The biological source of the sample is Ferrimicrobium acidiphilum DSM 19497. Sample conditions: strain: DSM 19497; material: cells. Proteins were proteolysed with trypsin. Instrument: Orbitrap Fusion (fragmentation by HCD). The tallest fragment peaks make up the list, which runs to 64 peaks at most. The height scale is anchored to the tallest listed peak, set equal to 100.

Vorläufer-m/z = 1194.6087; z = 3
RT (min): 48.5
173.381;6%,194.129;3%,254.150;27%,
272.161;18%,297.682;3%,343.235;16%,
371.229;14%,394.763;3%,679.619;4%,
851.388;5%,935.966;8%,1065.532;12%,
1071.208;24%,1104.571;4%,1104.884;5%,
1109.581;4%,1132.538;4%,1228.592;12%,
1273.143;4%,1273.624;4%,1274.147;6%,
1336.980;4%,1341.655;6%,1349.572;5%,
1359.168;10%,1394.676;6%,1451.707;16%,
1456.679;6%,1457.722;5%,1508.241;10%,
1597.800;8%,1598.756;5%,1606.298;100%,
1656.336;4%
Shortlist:
- ASLVPVINAGDGAAEHPTQALLDIYTIEEEFAAR, very likely, 90%
Theoretical neutral mass: 3580.8049 Da
Mass error: -0.2 ppm
Explained intensity: 73%
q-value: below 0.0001
Protein match: Aspartate carbamoyltransferase (pyrB, A0A0D8FSD5)
Annotated peaks: y30^2 at 1606.298 | b3-H2O at 254.150 | b3 at 272.161 | y27^2 at 1451.707 | a4 at 343.235 | b4 at 371.229 | y10 at 1228.592 | y9 at 1065.532 | y25^2 at 1359.168 | y28^2 at 1508.241 | y30-NH3^2 at 1597.800 | y11 at 1341.655 | y12 at 1456.679 | y26^2 at 1394.676 | y7 at 851.388 | y23^2 at 1273.143